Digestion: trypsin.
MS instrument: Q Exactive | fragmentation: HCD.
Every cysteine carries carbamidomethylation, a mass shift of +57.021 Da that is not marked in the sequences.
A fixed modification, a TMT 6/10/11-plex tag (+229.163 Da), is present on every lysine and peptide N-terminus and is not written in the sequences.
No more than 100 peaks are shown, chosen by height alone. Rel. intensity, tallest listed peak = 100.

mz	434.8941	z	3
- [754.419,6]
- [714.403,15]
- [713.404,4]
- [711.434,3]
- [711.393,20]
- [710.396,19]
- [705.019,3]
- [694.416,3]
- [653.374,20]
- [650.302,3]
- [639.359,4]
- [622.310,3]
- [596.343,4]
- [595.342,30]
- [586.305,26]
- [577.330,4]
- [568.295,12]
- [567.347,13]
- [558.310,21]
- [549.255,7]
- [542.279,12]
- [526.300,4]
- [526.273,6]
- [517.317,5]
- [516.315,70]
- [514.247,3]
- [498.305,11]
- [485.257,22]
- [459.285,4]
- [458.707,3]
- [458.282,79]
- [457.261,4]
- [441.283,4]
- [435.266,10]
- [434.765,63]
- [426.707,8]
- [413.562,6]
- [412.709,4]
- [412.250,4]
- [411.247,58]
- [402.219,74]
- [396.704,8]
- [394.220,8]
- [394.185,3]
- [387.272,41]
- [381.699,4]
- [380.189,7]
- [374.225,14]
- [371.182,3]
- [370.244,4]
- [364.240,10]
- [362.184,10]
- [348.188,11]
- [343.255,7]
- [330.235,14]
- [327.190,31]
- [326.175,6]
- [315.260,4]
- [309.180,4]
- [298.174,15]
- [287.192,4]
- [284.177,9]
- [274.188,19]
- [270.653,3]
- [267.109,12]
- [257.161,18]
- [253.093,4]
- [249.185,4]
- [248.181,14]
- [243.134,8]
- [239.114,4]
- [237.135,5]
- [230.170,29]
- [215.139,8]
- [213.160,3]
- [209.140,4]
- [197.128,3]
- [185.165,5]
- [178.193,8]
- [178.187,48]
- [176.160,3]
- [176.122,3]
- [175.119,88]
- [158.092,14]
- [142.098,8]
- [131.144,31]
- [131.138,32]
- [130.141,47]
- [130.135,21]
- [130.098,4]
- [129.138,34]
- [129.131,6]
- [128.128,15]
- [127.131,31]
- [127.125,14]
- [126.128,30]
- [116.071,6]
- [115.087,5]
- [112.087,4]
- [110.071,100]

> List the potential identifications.
GDM[Oxidation]THELVR (prob. 99%)

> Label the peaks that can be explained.
* 175.119 = y1 +R
* 274.188 = y2 +V
* 387.272 = y3 +L
* 516.315 = y4 +E
* 653.374 = y5 +H
* 327.190 = y5++
* 754.419 = y6 +T
* 287.192 = b1 +G
* 402.219 = b2 +D
* 549.255 = b3 +M[Oxidation]
* 650.302 = b4 +T
* 394.185 = b5++ +H
* 458.707 = b6++ +E
* 158.092 = y1-NH3
* 257.161 = y2-NH3
* 370.244 = y3-NH3
* 498.305 = y4-H2O
* 485.257 = b3-CH4SO
* 586.305 = b4-CH4SO
* 374.225 = a2
* 622.310 = a4
* 413.562 = p-CH4SO+++
* 185.165 = int(LV-CO)
* 213.160 = int(LV)
* 215.139 = int(EL-CO)
* 239.114 = int(TH)
* 243.134 = int(EL)
* 267.109 = int(HE)
* 110.071 = immonium H
* 112.087 = immonium R-NH3
* 230.170 = intact tag
* 126.128 = tag reporter
* 127.125 = tag reporter
* 127.131 = tag reporter
* 128.128 = tag reporter
* 129.131 = tag reporter
* 129.138 = tag reporter
* 130.135 = tag reporter
* 130.141 = tag reporter
* 131.138 = tag reporter
* 131.144 = tag reporter
* 176.122 = y1 M+1
* 517.317 = y4 M+1

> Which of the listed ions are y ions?
y1, y2, y3, y4, y5 and y6.

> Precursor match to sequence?
We calculate m/z 434.8940, so the error is +0.3 ppm.

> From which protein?
Tensin-1 (TNS1, Q9HBL0), residues 1621 to 1629.